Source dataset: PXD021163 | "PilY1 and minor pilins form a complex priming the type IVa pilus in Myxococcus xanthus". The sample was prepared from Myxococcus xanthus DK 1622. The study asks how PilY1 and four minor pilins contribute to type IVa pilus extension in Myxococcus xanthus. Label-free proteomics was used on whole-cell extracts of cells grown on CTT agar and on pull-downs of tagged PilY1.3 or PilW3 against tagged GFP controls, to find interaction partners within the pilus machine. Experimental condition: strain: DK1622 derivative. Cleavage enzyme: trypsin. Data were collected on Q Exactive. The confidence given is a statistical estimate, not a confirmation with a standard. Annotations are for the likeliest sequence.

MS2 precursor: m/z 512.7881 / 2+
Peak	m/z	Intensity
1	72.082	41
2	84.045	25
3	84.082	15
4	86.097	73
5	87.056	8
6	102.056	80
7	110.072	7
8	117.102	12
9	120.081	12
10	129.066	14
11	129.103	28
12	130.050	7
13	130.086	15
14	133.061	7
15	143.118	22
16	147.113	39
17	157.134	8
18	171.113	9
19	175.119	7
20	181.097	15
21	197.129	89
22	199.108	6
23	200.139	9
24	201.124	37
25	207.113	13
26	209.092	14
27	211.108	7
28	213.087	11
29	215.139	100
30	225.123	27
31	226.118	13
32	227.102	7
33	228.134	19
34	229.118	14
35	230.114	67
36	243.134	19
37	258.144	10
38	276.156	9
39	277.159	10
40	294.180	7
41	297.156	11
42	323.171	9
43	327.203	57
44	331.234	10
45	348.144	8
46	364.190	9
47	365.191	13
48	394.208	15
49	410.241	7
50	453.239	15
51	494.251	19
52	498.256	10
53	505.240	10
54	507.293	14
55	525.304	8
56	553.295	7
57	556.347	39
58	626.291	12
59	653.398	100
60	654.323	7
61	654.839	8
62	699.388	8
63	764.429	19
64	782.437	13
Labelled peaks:
y1	147.113
y3	331.234
y5	556.347
y6	653.398
y6 2+	327.203
y7	782.437
b2	243.134
y1-H2O	129.103
y1-NH3	130.086
y7-H2O	764.429
b2-H2O	225.123
a1	102.056
a2	215.139
int. EP-CO	199.108
int. EP-H2O	209.092
int. PQ	226.118
int. EP	227.102
int. PQA	297.156
int. PPQ	323.171
int. PPQA	394.208
int. PQAI	410.241
int. PPQAI	507.293
immonium E-H2O	84.045
immonium K-NH3	84.082
immonium L/I	86.097
Peptide: EIEPPQAIK, 99%
Mods: none
Theoretical neutral mass: 1023.5601 Da
Precursor mass error: +1.5 ppm
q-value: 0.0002
Protein: Protein QmcA (MXAN_3984, Q1D5A9)
Observed mass: 1023.562 Da